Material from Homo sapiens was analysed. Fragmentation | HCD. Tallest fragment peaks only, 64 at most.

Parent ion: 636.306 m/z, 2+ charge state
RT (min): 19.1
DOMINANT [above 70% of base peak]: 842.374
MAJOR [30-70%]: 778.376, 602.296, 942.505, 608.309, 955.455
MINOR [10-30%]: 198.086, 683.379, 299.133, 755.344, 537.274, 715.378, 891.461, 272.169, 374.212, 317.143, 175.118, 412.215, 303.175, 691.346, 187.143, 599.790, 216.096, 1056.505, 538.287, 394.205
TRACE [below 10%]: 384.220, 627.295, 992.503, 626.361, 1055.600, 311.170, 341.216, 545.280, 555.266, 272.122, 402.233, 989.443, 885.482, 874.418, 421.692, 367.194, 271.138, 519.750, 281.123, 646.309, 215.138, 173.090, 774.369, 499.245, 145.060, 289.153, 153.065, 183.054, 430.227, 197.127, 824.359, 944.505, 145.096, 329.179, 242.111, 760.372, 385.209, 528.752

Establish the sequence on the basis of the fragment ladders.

The neutral mass of the precursor (m/z 636.306, 2+) is 1270.597 Da.

Starting from water plus a proton (19.018), the y series reads from the C-terminus:
y1 175.118: +156.100 = R
y 303.175: +128.057 = a gap consistent with Q, or A + G
y 374.212: +71.037 = A
y 537.274: +163.062 = Y
y 608.309: +71.035 = A
y 755.344: +147.035 = M(+15.99)
y 842.374: +87.030 = S
y 955.455: +113.081 = L/I
y 1056.505: +101.050 = T
MH+ exceeds the last y ion by 215.10, corresponding to a gap consistent with N + T, or Q + S

The b ions, taken from the N-terminus, build up from a proton (1.007):
b2 145.060: +144.053 = a gap consistent with G + S
b3 216.096: +71.036 = A
b4 317.143: +101.047 = T
b5 430.227: +113.084 = L/I

Putting the steps together: <gap 144.053>ATLSM(+15.99)AYA<gap 128.057>R. This is not a full sequence. Any L could be I.

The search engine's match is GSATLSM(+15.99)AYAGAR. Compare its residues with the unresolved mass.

The gap of 144.053 is GS, calculated 144.053.
The gap of 128.057 is GA, calculated 128.059.
Its calculated mass is 1270.598 Da, and the precursor gives 1270.597.

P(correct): 99%
Assigned peaks:
| m/z | ion |
|---|---|
| 842.374 | y(8) |
| 778.376 | y(8)-CH4SO |
| 608.309 | y(6) |
| 955.455 | y(9) |
| 198.086 | b(3)-H2O |
| 299.133 | b(4)-H2O |
| 755.344 | y(7) |
| 537.274 | y(5) |
| 891.461 | y(9)-CH4SO |
| 374.212 | y(4) |
| 317.143 | b(4) |
| 175.118 | y(1) |
| 412.215 | b(5)-H2O |
| 303.175 | y(3) |
| 691.346 | y(7)-CH4SO |
| 187.143 | internal-TL-CO |
| 216.096 | b(3) |
| 1056.505 | y(10) |
| 627.295 | p-H2O++ |
| 992.503 | y(10)-CH4SO |
| 555.266 | y(11)-H2O++ |
| 402.233 | a(5) |
| 421.692 | y(8)++ |
| 519.750 | y(10)-H2O++ |
| 215.138 | internal-TL |
| 173.090 | internal-AT |
| 499.245 | b(6)-H2O |
| 145.060 | b(2) |
| 430.227 | b(5) |
| 197.127 | internal-TL-H2O |
| 824.359 | y(8)-H2O |
| 145.096 | internal-AT-CO |
| 528.752 | y(10)++ |